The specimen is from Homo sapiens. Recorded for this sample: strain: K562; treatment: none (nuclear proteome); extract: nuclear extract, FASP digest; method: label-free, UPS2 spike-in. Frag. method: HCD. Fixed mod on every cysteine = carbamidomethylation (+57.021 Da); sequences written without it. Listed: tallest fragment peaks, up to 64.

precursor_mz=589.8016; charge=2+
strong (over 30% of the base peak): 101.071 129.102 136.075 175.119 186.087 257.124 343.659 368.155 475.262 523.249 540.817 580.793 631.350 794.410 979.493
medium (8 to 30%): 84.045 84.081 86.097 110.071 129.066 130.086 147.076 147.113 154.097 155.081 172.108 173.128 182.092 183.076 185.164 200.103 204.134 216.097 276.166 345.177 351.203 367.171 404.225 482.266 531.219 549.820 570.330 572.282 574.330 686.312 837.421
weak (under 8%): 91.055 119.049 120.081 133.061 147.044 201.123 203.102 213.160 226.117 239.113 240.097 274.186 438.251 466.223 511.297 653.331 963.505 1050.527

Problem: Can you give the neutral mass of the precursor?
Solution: It comes to 1177.589 Da, via (m/z − 1.00728) × 2.

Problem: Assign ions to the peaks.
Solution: 84.045 is imm Q-NH3, 101.071 is a1, 129.066 is internal AG, 136.075 is imm Y, 172.108 is a2, 175.119 is y1, 182.092 is b2-H2O, 183.076 is b2-NH3, 186.087 is internal GQ, 200.103 is b2, 239.113 is b3-H2O, 240.097 is b3-NH3, 257.124 is b3, 276.166 is y2, 367.171 is b4-H2O, 368.155 is b4-NH3, 404.225 is y3, 475.262 is y4, 531.219 is b5-NH3, 574.330 is y5, 580.793 is parent-H2O 2+, 631.350 is y6, 794.410 is y7, 979.493 is y9, 1050.527 is y10

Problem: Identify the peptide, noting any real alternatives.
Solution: QAGQYGVAQTR
Probability: 99%

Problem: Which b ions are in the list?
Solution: b2 and b3.

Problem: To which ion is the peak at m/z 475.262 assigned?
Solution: The peak at m/z 475.262 is the ion y4, which here means the last 4 residues (AQTR), charge 1+.